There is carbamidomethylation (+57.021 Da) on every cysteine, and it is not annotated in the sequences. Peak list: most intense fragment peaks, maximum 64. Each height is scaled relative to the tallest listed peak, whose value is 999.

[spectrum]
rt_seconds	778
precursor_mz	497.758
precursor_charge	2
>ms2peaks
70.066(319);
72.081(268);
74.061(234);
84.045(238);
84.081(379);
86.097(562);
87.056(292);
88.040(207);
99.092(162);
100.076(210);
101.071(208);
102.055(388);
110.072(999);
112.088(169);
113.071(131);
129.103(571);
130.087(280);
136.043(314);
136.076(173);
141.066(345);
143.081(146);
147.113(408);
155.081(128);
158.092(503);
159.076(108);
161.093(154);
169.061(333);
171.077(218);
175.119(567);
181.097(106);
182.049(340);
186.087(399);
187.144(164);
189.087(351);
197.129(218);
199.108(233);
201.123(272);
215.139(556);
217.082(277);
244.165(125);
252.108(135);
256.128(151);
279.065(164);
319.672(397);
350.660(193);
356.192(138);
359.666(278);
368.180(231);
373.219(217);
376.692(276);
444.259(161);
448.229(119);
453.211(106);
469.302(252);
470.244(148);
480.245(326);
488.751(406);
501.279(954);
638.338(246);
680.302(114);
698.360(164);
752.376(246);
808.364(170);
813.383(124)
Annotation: 110.07 -> imm H; 501.28 -> y5; 175.12 -> y1; 86.10 -> imm L/I; 215.14 -> a2; 158.09 -> y1-NH3; 488.75 -> precursor-H2O^2+; 319.67 -> y6^2+; 102.06 -> a1; 70.07 -> imm P; 87.06 -> imm N; 376.69 -> y7^2+; 638.34 -> y6; 752.38 -> y7; 84.05 -> imm E-H2O; 74.06 -> imm T; 199.11 -> internal PT; 368.18 -> y7-NH3^2+; 373.22 -> y3; 112.09 -> imm R-NH3; 444.26 -> y4; 356.19 -> y3-NH3; 252.11 -> internal NH; 181.10 -> internal PT-H2O
Rank 1: EINHGAPTR 99%
Mods: none
Elemental formula: C41H67N15O14
Monoisotopic mass: 993.4992 Da
Matched intensity: 48%
Bond coverage: 6 of 8
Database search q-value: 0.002
From protein: Lissencephaly-1 homolog (lis-1, Q9NDC9)
Measured neutral mass: 993.501 Da

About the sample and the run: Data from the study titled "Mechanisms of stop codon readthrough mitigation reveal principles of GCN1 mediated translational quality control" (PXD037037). Organisms in this study: Caenorhabditis elegans and Homo sapiens. Proteins were subjected to digestion with trypsin. These are HCD spectra acquired on Q Exactive HF.